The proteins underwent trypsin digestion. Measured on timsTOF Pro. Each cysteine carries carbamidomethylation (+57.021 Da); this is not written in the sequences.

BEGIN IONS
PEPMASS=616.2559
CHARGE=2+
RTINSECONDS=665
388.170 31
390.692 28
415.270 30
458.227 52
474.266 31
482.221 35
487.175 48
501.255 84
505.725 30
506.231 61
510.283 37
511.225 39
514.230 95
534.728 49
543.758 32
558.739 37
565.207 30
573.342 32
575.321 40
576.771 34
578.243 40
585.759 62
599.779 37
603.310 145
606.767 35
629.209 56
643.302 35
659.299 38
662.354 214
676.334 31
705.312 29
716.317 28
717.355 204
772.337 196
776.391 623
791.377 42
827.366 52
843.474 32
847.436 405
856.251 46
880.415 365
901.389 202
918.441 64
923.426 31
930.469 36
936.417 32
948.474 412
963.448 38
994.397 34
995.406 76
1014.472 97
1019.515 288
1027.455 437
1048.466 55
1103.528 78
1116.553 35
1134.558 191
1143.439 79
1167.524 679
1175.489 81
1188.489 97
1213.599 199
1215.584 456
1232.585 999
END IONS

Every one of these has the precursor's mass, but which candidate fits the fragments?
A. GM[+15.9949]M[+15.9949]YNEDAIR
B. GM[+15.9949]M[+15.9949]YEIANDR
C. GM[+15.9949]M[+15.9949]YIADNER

GM[+15.9949]M[+15.9949]YNEDAIR, choice A.

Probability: 99%
Ions assigned: 1027.455: y8 | 880.415: y7 | 717.355: y6 | 603.310: y5 | 514.230: y8^2+ | 629.209: b5 | 856.251: b7-NH3 | 963.448: y8-CH4SO | 474.266: y4 | 565.207: b5-CH4SO